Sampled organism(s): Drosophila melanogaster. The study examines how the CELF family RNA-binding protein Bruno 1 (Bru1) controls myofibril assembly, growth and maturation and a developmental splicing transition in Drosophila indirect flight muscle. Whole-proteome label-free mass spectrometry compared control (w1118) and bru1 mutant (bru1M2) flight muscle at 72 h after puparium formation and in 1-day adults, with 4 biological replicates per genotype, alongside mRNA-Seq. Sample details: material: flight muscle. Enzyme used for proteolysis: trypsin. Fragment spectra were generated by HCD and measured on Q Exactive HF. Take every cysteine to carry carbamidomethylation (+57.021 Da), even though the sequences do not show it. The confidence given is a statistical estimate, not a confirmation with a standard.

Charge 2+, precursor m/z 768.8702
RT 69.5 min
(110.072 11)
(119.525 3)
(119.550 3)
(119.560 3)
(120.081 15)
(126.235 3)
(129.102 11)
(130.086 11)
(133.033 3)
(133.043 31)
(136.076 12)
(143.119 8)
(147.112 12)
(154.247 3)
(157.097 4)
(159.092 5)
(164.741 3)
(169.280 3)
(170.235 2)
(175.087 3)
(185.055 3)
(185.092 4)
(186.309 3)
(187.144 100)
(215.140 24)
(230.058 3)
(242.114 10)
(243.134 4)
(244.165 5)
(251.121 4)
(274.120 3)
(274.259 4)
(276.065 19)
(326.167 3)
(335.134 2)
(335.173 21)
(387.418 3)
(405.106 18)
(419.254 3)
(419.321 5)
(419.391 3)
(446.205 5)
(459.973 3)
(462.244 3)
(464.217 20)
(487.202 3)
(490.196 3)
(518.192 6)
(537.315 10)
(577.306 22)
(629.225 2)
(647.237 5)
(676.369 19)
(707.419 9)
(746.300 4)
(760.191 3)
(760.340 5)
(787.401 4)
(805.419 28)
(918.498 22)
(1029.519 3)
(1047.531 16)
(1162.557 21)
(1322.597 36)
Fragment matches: {"147.112": "y1 +K", "335.173": "y3 +GM", "464.217": "y4 +E", "577.306": "y5 +I", "676.369": "y6 +V", "805.419": "y7 +E", "918.498": "y8 +L", "1047.531": "y9 +E", "1162.557": "y10 +D", "1322.597": "y11 +C", "215.140": "b2 +TL", "490.196": "b4 +CD", "129.102": "y1-H2O", "130.086": "y1-NH3", "446.205": "y4-H2O", "787.401": "y7-H2O", "1029.519": "y9-H2O", "187.144": "a2", "760.340": "parent-NH3^2", "243.134": "int. EL", "274.120": "int. LC", "276.065": "int. CD", "405.106": "int. CDE", "487.202": "int. DELE", "518.192": "int. LCDE", "133.043": "immonium C(cam)"}
Putative peptide: TLCDELEVIEGMK
Probability: 99%
Precursor mass error: +3.1 ppm; Explained intensity: 72%; Cleavages seen: 10 of 12; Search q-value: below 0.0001; Protein match: 60 kDa heat shock protein homolog 2, mitochondrial (Hsp60C, Q9VMN5); Taxon: Drosophila melanogaster; Observed mass: 1535.726 Da